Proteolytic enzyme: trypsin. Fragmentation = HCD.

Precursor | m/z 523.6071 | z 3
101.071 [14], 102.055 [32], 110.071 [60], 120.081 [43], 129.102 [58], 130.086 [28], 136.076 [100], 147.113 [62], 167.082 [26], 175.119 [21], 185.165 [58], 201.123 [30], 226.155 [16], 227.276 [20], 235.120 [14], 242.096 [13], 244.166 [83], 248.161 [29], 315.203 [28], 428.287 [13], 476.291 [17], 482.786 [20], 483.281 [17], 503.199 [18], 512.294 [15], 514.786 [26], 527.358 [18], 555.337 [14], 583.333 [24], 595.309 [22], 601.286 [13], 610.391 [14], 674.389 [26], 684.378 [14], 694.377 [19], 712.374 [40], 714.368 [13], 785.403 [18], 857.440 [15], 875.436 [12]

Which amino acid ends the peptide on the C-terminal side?
Lysine, written K.

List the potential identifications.
* AARVNAEYVEAFTK 0.99

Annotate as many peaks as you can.
136.076 imm(Y); 147.113 y1; 129.102 y1-H2O; 120.081 imm(F); 712.374 b7; 102.055 imm(E); 248.161 y2; 130.086 y1-NH3; 583.333 b6; 595.309 y5; 694.377 y6; 512.294 b5; 857.440 y7; 684.378 a7; 555.337 a6; 875.436 b8

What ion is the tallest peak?
Identity of m/z 136.076: imm(Y) - the immonium ion of tyrosine.

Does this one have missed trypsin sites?
The peptide has 1, after R3.

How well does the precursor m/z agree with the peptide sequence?
The theoretical m/z is 523.6071, which gives an error of 0.0 ppm.